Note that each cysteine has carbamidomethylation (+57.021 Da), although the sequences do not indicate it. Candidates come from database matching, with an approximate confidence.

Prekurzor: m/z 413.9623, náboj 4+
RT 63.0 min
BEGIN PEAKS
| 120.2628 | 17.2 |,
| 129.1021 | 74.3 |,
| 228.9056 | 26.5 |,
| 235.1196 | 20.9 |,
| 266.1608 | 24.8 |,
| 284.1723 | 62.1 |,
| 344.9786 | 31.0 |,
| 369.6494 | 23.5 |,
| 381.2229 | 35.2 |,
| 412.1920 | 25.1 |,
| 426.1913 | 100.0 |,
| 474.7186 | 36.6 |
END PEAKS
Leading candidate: KDS(ph)NGRLPPINPHK, probability 90%
PTMs: phosphorylation on S3; Formula: C68H114N23O23P; Calculated mass: 1651.8196 Da; Precursor error: +0.3 ppm; Explained intensity: 79%; Protein: Serine-rich adhesin for platelets (CELE_H11E01.3, A0A5E4LZG5); Position in protein: 269-282; Species: Caenorhabditis elegans; Stretches of unproven order: K1-R6, P9-N11, H13-K14
Fragment assignments: 129.1021: y(1)-H2O, 235.1196: int(PH), 266.1608: y(2)-H2O, 284.1723: y(2), 369.6494: b(6)++, 381.2229: y(3), 426.1913: b(7)++, 474.7186: b(8)++

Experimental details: The sample is from Caenorhabditis elegans. Conditions of this sample: material: whole animals, neuronal proteins labelled by TurboID; genotype: pan-neuronal pkc-1(A160E) gain of function; pan-neuronal TurboID; time: young adult; extract: streptavidin-enriched proteins, phosphopeptides. Proteolysis was carried out with trypsin. The mass spectrometer used was Q Exactive HF, with HCD as the fragmentation method.